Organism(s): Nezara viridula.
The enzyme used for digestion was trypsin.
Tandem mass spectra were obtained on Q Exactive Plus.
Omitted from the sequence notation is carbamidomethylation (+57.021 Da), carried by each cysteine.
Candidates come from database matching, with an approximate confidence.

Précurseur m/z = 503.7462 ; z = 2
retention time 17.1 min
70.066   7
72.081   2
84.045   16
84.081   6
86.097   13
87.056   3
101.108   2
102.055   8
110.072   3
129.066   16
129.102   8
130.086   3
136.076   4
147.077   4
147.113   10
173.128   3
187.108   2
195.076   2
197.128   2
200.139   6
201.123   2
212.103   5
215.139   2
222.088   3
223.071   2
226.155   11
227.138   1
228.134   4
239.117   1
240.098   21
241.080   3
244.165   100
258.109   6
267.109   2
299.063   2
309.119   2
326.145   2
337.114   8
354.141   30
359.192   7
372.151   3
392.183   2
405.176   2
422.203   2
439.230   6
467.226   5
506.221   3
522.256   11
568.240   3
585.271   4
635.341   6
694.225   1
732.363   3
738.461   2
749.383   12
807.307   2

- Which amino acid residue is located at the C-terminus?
  The residue is lysine (K).

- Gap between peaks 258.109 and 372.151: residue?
  gap=114.042; residue=asparagine (N); residue mass=114.043

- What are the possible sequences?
    EQNLYDPK: 99%

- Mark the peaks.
  70.066,imm P
84.045,imm E-H2O
84.081,imm K-NH3
86.097,imm L/I
87.056,imm N
101.108,imm K
102.055,a1
129.102,y1-H2O
130.086,y1-NH3
136.076,imm Y
147.113,y1
200.139,internal-NL-CO
226.155,y2-H2O
227.138,y2-NH3
228.134,internal-NL
240.098,b2-H2O
241.080,b2-NH3
244.165,y2
258.109,b2
354.141,b3-H2O
359.192,y3
372.151,b3
392.183,internal-LYD
467.226,b4-H2O
506.221,internal-NLYD
522.256,y4
635.341,y5
732.363,y6-NH3
749.383,y6